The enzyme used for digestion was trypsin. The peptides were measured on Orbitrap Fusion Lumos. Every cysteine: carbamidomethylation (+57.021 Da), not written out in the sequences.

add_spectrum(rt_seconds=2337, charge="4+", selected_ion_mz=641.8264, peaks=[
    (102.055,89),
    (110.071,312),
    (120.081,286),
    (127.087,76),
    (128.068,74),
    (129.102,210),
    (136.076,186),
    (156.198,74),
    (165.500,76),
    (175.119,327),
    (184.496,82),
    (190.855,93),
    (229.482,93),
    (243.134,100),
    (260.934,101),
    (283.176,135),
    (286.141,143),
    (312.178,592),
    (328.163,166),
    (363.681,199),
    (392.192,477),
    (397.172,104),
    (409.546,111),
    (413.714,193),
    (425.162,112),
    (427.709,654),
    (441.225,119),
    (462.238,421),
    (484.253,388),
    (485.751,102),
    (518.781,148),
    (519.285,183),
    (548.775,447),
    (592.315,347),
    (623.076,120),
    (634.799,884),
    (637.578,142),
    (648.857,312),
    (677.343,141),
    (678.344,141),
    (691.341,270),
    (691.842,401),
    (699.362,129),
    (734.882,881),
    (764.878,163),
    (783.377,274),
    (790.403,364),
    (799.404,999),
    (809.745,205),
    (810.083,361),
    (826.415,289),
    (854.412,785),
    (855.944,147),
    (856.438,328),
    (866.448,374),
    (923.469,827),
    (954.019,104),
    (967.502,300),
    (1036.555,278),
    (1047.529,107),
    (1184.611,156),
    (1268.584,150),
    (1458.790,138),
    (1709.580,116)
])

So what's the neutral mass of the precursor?
Evaluating 4 × (m/z − 1.00728) gives 2563.276 Da.

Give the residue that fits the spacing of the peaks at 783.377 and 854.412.
That is a gap of 71.035, so it matches alanine (A) (residue mass 71.037).

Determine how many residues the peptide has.
23 amino acid residues.

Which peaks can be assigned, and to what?
ion	m/z
y1	175.12
y2	312.18
y3	441.23
y7	866.45
y8	923.47
y8^2	462.24
y9	1036.56
y9^2	518.78
y10^2	592.32
y11^2	648.86
y13^2	734.88
y14^2	799.40
y15^2	855.94
y22^3	809.75
b5^2	328.16
b6^2	363.68
b7	783.38
b7^2	392.19
b8	854.41
b8^2	427.71
b9	967.50
b9^2	484.25
b10^2	548.78
b12	1268.58
b12^2	634.80
b13^2	691.34
b14^2	764.88
y14-H2O^2	790.40
a8	826.42
int. LE	243.13
int. GPK	283.18
int. GDL	286.14
E immonium	102.06
H immonium	110.07
F immonium	120.08
y9^2+i	519.29
b13^2+i	691.84
y22^3+i	810.08

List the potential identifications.
HMRVMAGALEGDLFIGPKAEEHR (99%)

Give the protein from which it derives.
Beta-centractin (ACTR1B, P42025), residues 44 to 66.